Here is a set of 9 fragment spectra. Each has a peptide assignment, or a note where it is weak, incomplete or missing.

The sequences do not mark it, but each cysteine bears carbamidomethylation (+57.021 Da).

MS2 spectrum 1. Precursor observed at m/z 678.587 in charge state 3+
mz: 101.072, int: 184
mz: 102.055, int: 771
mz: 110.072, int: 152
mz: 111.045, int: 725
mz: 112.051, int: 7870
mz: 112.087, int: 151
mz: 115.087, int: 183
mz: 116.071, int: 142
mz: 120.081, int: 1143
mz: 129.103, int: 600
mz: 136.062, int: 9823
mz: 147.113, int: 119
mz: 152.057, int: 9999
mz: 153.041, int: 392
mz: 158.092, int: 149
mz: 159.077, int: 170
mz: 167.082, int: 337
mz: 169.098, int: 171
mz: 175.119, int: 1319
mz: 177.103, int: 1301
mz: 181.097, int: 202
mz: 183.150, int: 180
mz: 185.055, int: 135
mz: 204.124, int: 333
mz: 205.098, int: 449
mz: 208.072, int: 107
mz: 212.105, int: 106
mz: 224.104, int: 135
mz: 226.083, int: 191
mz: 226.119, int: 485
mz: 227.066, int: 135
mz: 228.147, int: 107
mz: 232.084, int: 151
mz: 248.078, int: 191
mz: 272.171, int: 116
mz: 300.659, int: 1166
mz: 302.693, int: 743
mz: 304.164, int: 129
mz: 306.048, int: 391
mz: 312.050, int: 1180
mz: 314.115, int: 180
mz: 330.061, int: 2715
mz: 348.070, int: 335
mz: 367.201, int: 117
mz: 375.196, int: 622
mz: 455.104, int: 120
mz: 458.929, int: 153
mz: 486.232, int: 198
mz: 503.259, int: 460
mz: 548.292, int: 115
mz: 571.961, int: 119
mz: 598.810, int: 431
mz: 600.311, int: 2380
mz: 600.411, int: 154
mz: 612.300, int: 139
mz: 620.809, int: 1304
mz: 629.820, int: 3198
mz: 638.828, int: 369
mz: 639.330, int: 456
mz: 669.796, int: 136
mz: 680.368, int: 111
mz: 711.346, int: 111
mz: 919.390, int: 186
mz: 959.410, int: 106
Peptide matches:
1) GFSNS[Phospho]PM[Oxidation]EEDDEPQAER (confidence 85%)
2) other (confidence 15%)
Formula: C78H117N22O38PS
Intensity explained: 19%
Backbone bonds with an ion: 7 of 16
Labelled peaks: 600.311 is y5; 175.119 is y1; 177.103 is a2; 300.659 is y5^2; 120.081 is imm. F; 102.055 is imm. E; 375.196 is y3; 503.259 is y4; 205.098 is b2; 486.232 is y4-17; 101.072 is imm. Q; 112.087 is imm. R-17; 158.092 is y1-17; 304.164 is y2; 711.346 is y6-18; 959.410 is y8

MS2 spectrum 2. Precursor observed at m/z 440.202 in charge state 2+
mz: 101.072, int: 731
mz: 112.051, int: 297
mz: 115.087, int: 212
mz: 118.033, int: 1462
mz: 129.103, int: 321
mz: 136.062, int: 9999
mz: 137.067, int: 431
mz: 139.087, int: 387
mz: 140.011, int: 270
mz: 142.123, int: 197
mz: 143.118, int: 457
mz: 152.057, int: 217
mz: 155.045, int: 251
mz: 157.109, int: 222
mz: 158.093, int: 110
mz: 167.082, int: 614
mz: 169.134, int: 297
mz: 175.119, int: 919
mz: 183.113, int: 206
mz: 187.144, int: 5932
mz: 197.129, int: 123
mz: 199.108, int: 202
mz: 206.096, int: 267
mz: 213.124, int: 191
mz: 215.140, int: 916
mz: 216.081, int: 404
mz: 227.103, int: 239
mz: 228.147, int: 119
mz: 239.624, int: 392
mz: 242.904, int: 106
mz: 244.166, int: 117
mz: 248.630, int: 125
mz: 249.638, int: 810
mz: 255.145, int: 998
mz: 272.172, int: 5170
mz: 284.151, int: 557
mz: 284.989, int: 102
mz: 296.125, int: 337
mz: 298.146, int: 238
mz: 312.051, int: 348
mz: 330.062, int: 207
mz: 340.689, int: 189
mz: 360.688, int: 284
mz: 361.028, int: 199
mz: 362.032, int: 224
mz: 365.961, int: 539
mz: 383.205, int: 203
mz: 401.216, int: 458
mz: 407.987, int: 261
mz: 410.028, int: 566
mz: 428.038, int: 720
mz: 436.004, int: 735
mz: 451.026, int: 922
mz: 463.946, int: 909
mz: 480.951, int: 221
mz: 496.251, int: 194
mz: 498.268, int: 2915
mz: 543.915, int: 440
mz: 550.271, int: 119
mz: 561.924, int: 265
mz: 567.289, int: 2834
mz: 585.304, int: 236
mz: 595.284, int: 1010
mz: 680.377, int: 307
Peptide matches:
1) TLS[Phospho]PEPR (confidence 99%)
Formula: C34H59N10O15P
Intensity explained: 46%
Backbone bonds with an ion: 5 of 6
Labelled peaks: 187.144 is a2; 272.172 is y2; 498.268 is y4; 567.289 is y5-98; 255.145 is y2-17; 175.119 is y1; 215.140 is b2; 249.638 is y4^2; 284.151 is y5-98^2; 401.216 is y3; 680.377 is y6-98; 227.103 is internal-PE; 157.109 is y1-18; 383.205 is y3-18; 199.108 is internal-PE-28; 340.689 is y6-98^2; 197.129 is b2-18; 158.093 is y1-17

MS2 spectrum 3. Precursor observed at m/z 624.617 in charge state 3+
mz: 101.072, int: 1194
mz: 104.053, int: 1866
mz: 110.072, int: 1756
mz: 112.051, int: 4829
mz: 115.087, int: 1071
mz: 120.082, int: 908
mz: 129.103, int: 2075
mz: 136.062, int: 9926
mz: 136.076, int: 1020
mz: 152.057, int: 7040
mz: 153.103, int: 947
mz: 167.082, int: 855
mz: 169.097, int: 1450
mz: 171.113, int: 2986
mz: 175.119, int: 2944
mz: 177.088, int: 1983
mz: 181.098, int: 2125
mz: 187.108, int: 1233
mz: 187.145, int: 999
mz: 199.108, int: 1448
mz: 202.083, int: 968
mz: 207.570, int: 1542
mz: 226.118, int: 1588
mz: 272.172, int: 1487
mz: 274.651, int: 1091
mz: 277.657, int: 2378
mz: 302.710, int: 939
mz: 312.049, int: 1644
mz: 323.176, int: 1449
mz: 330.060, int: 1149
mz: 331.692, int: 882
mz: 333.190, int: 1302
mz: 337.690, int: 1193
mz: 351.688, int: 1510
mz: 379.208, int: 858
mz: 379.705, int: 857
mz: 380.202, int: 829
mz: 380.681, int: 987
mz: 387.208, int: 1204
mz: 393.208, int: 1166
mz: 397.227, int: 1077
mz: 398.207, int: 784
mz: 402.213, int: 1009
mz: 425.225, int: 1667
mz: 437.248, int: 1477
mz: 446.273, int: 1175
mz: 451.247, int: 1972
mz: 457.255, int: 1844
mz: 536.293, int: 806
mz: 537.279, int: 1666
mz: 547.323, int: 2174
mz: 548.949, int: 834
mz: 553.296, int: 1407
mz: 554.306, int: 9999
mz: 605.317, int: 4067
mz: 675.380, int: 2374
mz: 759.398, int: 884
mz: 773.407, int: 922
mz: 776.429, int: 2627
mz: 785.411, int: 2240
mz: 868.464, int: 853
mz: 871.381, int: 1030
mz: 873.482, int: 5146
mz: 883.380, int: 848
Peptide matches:
1) AGS[Phospho]RAPT[Phospho]PTPTQTLTGR (confidence 90%)
2) AGS[Phospho]RAPTPT[Phospho]PTQTLTGR (confidence 5%)
Formula: C71H124N24O31P2
Intensity explained: 20%
Backbone bonds with an ion: 8 of 16
Labelled peaks under the best match: 873.482 is y8; 175.119 is y1; 776.429 is y7; 675.380 is y6; 547.323 is y5; 425.225 is b5-98; 437.248 is y8^2; 333.190 is y3; 101.072 is a2; 446.273 is y4; 759.398 is y7-17; 380.202 is y7-17^2; 536.293 is y10^2

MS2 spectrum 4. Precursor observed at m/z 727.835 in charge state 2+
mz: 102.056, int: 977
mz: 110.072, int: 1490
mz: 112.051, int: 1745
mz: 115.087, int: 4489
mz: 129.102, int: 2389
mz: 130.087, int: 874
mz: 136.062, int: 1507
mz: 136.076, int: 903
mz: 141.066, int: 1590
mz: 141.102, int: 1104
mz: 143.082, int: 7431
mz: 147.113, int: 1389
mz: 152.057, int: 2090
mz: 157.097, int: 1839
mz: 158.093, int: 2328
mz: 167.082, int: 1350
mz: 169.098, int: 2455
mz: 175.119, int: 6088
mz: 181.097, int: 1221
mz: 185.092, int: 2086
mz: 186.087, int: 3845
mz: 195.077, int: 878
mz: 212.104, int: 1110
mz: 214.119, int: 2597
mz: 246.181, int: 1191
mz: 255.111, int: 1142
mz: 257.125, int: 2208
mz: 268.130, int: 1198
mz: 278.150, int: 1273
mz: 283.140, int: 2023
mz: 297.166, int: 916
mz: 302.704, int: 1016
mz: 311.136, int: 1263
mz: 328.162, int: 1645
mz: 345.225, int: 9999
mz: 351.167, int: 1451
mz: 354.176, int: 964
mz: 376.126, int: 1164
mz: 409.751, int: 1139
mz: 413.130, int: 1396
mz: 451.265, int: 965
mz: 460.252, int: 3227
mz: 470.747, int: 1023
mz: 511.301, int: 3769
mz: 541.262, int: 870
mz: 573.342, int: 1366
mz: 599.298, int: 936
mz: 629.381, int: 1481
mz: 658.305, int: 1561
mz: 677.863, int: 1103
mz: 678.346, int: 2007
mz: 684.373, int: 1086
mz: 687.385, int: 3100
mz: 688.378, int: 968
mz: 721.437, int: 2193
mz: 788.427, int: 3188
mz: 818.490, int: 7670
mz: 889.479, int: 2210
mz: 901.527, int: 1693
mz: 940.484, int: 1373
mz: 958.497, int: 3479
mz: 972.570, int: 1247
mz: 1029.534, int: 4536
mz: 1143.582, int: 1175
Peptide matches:
1) AAANAS[Phospho]TTNLDGLR (confidence 98%)
Formula: C55H96N19O25P
Intensity explained: 47%
Backbone bonds with an ion: 10 of 13
Labelled peaks: 345.225 is y3; 143.082 is b2; 175.119 is y1; 1029.534 is y10-98; 115.087 is a2; 186.087 is internal-AN; 958.497 is y9-98; 460.252 is y4; 788.427 is y7; 687.385 is y6; 214.119 is b3; 158.093 is y1-17; 889.479 is y8; 257.125 is internal-AAN; 328.162 is b4; 573.342 is y5; 311.136 is b4-17; 1143.582 is y11-98

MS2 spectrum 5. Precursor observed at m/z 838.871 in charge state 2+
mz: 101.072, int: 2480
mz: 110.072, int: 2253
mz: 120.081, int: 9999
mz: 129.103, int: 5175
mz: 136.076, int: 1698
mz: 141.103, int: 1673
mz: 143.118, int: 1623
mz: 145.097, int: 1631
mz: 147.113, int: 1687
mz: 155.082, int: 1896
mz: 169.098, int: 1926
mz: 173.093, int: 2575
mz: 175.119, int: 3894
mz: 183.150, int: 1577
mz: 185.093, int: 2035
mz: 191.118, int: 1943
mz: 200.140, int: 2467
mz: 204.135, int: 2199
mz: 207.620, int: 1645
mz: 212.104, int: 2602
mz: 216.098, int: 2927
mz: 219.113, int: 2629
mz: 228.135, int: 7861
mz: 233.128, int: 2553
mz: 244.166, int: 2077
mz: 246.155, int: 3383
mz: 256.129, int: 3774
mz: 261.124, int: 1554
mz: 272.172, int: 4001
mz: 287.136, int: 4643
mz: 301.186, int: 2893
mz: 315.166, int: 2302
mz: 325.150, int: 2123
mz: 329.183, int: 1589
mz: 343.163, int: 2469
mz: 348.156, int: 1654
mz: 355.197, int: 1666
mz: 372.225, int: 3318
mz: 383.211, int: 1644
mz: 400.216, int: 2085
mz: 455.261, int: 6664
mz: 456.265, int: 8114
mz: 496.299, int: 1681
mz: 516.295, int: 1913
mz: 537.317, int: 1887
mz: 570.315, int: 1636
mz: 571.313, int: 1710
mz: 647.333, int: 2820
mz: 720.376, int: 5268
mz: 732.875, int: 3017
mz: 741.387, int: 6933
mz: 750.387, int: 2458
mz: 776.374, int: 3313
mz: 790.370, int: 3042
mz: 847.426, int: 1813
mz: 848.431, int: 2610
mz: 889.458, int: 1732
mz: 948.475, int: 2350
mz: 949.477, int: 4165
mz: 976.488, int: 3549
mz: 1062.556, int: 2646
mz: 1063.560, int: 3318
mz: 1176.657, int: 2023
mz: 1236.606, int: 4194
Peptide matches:
1) SSVS[Phospho]PYSLEMGLGNR (confidence 70%)
2) S[Phospho]SVSPYSLEMGLGNR (confidence 15%)
3) SS[Phospho]VSPYSLEMGLGNR (confidence 10%)
Labelled peaks under the best match: 1236.606 is y11; 175.119 is y1; 256.129 is b3-18; 976.488 is y9; 776.374 is y7; 647.333 is y6; 343.163 is b4-98; 516.295 is y5; 889.458 is y8; 136.076 is imm. Y

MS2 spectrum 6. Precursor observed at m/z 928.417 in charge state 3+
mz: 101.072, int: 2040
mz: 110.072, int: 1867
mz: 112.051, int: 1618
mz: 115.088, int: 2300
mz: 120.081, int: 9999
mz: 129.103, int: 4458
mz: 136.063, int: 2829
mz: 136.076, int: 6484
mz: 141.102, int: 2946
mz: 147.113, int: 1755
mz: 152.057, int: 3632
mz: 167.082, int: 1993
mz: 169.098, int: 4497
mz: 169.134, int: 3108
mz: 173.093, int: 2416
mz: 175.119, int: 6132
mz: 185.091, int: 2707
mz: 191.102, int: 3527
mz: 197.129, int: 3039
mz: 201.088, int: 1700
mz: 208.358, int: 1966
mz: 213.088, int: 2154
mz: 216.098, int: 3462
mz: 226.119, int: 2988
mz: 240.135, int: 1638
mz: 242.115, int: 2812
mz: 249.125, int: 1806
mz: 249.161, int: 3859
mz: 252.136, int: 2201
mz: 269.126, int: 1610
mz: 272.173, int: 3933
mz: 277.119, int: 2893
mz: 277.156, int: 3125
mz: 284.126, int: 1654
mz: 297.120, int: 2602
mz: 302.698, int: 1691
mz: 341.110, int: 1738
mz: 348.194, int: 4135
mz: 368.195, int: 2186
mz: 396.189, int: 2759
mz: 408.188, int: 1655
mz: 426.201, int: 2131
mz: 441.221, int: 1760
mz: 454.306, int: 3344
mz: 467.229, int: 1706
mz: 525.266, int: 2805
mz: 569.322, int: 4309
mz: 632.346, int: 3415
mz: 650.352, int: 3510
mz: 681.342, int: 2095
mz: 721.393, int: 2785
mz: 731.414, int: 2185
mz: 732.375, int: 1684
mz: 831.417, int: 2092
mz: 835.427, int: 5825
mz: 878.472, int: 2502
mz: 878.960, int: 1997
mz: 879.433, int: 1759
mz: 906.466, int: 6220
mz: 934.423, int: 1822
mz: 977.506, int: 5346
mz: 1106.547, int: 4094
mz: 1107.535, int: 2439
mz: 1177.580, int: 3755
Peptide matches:
1) S[Phospho]GRASKPST[Phospho]PATGTFAEAANATTTTAR (confidence 35%)
2) SGRAS[Phospho]KPST[Phospho]PATGTFAEAANATTTTAR (confidence 20%)
3) S[Phospho]GRASKPS[Phospho]TPATGTFAEAANATTTTAR (confidence 15%)
4) SGRAS[Phospho]KPS[Phospho]TPATGTFAEAANATTTTAR (confidence 10%)
5) other (confidence 20%)
Labelled peaks under the best match: 120.081 is imm. F; 906.466 is y9; 175.119 is y1; 835.427 is y8; 977.506 is y10; 569.322 is b6-98; 1106.547 is y11; 1177.580 is y12; 650.352 is y6; 632.346 is y6-18; 721.393 is y7; 934.423 is b9-98; 441.221 is b5-98

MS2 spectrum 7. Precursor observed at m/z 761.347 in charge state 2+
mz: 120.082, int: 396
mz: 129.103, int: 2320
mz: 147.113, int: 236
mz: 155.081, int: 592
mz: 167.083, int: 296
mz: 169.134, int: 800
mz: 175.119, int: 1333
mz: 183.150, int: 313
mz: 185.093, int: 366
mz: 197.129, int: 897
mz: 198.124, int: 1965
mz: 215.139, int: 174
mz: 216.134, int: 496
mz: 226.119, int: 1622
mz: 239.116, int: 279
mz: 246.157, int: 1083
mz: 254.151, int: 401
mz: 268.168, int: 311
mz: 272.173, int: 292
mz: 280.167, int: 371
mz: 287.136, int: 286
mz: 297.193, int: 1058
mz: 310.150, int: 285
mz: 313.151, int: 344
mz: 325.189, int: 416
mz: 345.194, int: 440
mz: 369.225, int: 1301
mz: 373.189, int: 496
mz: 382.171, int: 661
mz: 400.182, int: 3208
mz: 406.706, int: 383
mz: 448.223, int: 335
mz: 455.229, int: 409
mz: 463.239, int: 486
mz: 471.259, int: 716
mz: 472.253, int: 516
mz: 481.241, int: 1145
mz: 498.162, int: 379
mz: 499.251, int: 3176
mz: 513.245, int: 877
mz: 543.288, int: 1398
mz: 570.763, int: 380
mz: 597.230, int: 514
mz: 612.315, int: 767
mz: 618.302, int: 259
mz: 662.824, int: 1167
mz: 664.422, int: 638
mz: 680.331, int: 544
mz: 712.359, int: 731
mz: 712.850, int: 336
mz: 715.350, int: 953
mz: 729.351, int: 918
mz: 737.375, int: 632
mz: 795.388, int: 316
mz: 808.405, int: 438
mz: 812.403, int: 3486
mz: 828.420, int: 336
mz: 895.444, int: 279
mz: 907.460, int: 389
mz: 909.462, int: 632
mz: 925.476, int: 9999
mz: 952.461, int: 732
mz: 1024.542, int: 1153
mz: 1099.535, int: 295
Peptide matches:
1) S[Phospho]DSKVPVGEAPEAR (confidence 80%)
2) SDS[Phospho]KVPVGEAPEAR (confidence 20%)
Labelled peaks under the best match: 925.476 is y9; 400.182 is b4-98; 499.251 is b5-98; 198.124 is internal-SK-18; 543.288 is y5; 175.119 is y1; 1024.542 is y10; 246.157 is y2; 729.351 is y7; 197.129 is internal-VP; 169.134 is internal-VP-28; 952.461 is b10-98; 712.359 is prec-98^2; 472.253 is y4; 597.230 is b5; 216.134 is internal-SK; 463.239 is y9^2; 455.229 is y4-17; 254.151 is internal-PVG; 907.460 is y9-18; 498.162 is b4; 828.420 is y8

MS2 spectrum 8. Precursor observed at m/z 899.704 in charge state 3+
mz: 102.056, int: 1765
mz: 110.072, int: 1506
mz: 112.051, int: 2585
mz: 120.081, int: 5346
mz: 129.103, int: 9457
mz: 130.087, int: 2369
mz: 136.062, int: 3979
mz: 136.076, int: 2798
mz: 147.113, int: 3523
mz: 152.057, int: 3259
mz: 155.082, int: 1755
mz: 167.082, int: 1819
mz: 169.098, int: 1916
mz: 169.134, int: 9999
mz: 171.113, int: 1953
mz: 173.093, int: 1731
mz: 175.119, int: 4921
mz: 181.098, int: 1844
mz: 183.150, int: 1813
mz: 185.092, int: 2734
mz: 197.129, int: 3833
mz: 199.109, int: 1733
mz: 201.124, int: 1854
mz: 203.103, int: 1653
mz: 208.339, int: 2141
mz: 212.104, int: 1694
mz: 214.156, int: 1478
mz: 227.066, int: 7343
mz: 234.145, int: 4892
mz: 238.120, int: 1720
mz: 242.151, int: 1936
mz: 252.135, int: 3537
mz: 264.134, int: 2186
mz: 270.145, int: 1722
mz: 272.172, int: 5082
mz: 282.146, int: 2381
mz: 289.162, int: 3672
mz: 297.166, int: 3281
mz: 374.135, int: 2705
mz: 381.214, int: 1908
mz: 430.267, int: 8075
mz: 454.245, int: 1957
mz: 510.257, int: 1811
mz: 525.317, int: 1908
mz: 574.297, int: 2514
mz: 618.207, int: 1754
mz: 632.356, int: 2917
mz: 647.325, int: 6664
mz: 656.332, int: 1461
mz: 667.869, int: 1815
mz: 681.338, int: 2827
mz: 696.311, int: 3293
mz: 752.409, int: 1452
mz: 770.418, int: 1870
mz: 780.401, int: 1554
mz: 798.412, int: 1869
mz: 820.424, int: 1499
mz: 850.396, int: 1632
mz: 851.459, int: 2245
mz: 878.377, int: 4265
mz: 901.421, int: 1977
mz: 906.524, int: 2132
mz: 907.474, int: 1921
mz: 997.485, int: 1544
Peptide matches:
1) ATPVPTTTKPAS[Phospho]YSS[Phospho]DEDDGIDNR (confidence 10%)
2) ATPVPTTTKPASYS[Phospho]S[Phospho]DEDDGIDNR (confidence 10%)
3) ATPVPTTTKPAS[Phospho]YS[Phospho]SDEDDGIDNR (confidence 10%)
4) other (confidence 70%)
Labelled peaks under the best match: 175.119 is y1; 289.162 is y2; 252.135 is b3-18; 136.076 is imm. Y; 574.297 is y5; 242.151 is a3; 102.056 is imm. E; 155.082 is b2-18; 173.093 is b2; 270.145 is b3

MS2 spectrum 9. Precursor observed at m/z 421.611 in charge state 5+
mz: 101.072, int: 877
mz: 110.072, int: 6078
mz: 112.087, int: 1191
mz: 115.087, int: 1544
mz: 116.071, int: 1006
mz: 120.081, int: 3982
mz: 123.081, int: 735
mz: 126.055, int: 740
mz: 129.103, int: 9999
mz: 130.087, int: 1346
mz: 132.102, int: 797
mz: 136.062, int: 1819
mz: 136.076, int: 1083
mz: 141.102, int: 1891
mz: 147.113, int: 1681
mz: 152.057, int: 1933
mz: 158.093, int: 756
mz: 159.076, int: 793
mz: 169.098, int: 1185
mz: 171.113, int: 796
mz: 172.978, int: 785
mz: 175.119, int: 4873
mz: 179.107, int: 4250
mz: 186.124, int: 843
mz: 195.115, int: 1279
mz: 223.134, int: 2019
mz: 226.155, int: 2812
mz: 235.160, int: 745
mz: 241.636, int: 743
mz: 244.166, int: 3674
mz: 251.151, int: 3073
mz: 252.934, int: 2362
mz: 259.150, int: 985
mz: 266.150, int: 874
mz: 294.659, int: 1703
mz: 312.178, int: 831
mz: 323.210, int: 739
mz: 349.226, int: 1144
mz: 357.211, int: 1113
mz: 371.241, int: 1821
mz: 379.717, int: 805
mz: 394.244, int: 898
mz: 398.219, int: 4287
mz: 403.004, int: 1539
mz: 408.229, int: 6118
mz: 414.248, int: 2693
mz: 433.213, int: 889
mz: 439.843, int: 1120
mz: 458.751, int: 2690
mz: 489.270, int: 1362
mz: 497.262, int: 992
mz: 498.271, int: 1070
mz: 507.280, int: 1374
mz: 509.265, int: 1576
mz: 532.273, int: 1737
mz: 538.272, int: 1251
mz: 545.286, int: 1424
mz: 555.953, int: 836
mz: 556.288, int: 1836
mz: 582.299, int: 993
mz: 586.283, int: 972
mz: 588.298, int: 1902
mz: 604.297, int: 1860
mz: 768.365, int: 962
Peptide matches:
1) KPPASSGRET[Phospho]PTGSTRPAAR (confidence 35%)
2) KPPAS[Phospho]SGRETPTGSTRPAAR (confidence 35%)
3) KPPASS[Phospho]GRETPTGSTRPAAR (confidence 15%)
Labelled peaks under the best match: 408.229 is y8^2; 175.119 is y1; 226.155 is b2; 414.248 is y4; 458.751 is y9^2; 556.288 is internal-PASSGR; 507.280 is y10^2; 112.087 is imm. R-17; 498.271 is y10-18^2; 497.262 is b10-98^2; 394.244 is b4; 266.150 is internal-PPA; 379.717 is y7^2; 158.093 is y1-17; 323.210 is b3

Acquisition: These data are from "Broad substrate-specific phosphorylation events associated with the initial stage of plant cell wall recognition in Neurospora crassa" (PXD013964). organism=Neurospora crassa. Digest: trypsin. Measurements were performed with Q Exactive as the instrument.